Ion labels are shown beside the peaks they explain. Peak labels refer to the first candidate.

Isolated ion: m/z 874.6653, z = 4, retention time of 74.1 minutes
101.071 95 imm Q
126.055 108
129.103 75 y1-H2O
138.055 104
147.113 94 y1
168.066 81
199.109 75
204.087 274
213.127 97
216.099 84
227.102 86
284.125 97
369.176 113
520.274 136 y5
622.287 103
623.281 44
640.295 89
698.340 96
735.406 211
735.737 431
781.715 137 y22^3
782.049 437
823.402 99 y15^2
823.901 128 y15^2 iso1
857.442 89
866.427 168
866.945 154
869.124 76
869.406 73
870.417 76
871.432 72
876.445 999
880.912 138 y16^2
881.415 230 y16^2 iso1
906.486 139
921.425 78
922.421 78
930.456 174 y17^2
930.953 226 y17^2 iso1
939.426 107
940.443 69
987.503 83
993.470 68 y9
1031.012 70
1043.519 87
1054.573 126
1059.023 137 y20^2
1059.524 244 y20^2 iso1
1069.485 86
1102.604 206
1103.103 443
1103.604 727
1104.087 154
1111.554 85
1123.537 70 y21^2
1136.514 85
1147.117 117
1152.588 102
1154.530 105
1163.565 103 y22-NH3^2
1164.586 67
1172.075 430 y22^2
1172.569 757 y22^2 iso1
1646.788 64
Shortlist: {"(-17.03)-QPPTSEPM(+15.99)ASQPEGSLVDGQRVPDTAWDGTQSK": "probable, 90%"}
Chemical formula: C147H227N41O56S; Theoretical neutral mass: 3494.5896 Da; Backbone bonds with an ion: 9 of 32; Protein match: Spectrin beta chain (Sptbn2, Q68FG2); Measured neutral mass: 3494.632 Da

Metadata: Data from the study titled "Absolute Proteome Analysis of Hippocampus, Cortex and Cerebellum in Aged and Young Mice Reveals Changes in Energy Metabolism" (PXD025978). The origin of the sample is Mus musculus. The sample: strain: C57BL/10J; extract: SDS lysate, MED FASP LysC and trypsin digest. Enzyme: trypsin. Data were collected with HCD fragmentation on Q Exactive HF.